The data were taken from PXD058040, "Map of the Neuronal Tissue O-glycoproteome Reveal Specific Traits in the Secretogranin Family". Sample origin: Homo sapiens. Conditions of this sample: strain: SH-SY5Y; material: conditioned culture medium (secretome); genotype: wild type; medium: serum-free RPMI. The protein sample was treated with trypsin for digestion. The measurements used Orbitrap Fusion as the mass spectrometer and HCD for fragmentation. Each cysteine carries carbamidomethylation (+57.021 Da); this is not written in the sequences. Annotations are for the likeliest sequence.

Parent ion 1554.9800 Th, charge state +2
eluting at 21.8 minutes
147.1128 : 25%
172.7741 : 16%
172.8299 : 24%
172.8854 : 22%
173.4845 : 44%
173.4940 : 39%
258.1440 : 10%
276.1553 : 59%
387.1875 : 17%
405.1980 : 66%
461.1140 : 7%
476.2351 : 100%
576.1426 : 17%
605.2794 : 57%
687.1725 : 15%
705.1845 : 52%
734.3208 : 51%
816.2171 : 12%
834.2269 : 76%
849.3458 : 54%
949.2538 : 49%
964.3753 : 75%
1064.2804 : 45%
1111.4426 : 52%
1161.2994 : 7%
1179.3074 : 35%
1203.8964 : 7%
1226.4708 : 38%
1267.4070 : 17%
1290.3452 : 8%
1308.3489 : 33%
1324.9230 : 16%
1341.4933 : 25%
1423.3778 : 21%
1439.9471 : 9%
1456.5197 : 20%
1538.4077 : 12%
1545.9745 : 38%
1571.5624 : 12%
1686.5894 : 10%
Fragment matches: 147.11 is y1 +K | 276.16 is y2 +E | 405.20 is y3 +E | 476.24 is y4 +A | 605.28 is y5 +E | 734.32 is y6 +E | 849.35 is y7 +D | 964.38 is y8 +D | 1111.44 is y9 +F | 1226.47 is y10 +D | 1341.49 is y11 +D | 1456.52 is y12 +D | 1571.56 is y13 +D | 1686.59 is y14 +D | 1267.41 is y21^2 | 1324.92 is y22^2 +D | 1439.95 is y24^2 +DD | 461.11 is b4 | 576.14 is b5 +D | 705.18 is b6 +E | 834.23 is b7 +E | 949.25 is b8 +D | 1064.28 is b9 +D | 1179.31 is b10 +D | 1308.35 is b11 +E | 1423.38 is b12 +D | 1538.41 is b13 +D | 258.14 is y2-H2O | 387.19 is y3-H2O | 687.17 is b6-H2O | 816.22 is b7-H2O | 1161.30 is b10-H2O | 1290.35 is b11-H2O | 1545.97 is p-H2O^2
Hits: {"DDDDDEEDDDEDDDDDDFDDEEAEEK": "confident, 99%"}
Modifications: none | Calculated monoisotopic mass: 3107.9403 Da | Backbone bonds with an ion: 23 of 25 | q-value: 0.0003 | Protein match: Nucleophosmin (NPM1, P06748) | Protein positions: 164-189 | Protein's organism: Homo sapiens | Measured neutral mass: 3107.945 Da | Specificity: one end was not made by the enzyme | Stretches of unproven order: none